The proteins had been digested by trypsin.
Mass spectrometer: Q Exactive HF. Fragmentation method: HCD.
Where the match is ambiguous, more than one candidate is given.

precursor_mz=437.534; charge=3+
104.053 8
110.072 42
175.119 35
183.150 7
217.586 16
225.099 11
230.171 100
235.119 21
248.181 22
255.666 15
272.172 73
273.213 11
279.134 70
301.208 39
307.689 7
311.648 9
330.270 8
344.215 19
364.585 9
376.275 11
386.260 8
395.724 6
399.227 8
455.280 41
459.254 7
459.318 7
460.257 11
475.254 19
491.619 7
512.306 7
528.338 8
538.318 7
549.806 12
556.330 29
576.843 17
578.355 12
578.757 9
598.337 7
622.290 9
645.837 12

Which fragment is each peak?
104.053: Imm-M
175.119: y1
230.171: tag ion
272.172: y2
344.215: b1
475.254: b2
622.290: b3

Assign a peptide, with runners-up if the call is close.
1. [TMT6plex]-NMM[Oxidation]AAC[Carbamidomethyl]DPR: 98%

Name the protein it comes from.
Tubulin beta-3 chain (Tubb3, Q4QRB4), residues 298 to 306; the same sequence is also encoded elsewhere (other genes: 8).